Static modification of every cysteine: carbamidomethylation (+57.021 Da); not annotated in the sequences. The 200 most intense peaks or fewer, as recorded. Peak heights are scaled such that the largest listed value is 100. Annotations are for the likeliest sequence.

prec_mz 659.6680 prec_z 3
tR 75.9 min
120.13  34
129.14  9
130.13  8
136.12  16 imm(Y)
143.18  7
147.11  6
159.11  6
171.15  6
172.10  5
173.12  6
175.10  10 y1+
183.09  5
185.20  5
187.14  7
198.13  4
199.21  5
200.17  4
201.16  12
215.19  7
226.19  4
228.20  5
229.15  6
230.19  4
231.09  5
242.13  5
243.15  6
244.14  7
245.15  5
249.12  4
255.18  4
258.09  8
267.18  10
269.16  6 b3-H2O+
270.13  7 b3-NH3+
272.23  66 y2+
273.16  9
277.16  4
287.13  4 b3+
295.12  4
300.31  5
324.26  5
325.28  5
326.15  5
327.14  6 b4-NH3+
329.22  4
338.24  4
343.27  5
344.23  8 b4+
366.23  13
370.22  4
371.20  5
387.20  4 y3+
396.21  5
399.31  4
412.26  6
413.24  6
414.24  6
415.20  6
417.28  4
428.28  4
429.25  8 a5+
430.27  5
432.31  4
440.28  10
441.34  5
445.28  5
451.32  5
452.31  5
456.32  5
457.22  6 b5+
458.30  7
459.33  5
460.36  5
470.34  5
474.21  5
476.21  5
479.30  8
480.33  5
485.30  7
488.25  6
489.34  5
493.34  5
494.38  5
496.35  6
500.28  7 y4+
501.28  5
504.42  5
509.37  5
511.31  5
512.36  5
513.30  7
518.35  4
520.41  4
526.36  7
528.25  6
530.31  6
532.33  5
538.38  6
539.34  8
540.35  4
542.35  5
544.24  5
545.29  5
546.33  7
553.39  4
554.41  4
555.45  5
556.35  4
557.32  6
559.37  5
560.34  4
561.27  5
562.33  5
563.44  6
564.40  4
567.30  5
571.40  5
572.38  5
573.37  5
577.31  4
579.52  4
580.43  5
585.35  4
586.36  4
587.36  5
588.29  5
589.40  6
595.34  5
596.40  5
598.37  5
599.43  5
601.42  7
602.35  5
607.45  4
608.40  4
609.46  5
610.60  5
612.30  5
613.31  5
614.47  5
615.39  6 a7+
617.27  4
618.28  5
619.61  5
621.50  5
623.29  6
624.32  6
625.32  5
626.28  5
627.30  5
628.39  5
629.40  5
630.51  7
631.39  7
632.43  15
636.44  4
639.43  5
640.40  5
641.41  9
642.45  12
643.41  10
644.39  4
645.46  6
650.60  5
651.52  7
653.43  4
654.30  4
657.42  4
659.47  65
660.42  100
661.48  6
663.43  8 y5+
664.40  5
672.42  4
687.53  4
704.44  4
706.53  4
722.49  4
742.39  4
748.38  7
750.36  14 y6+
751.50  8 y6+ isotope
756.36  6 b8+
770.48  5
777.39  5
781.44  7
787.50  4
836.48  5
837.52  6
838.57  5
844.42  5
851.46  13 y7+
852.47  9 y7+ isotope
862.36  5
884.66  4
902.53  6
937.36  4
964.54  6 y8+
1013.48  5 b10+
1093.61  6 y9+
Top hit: NGDGIVSIQELTSYLDPR
Confidence in the match: 99%
Lower-ranked matches: none in contention
Formula: C85H137N23O31; Precursor mass error: -1.5 ppm; Bond coverage: 13 of 17; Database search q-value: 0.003; Measured neutral mass: 1975.982 Da

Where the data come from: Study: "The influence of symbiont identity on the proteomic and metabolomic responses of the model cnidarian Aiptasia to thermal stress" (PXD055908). Organism of origin: Exaiptasia diaphana. Conditions of this sample: material: host tissue fraction (symbionts removed). Proteolytic enzyme: trypsin. Which instrument and fragmentation? Orbitrap Fusion Lumos and HCD. Expect fragment mass errors of up to 0.5 m/z.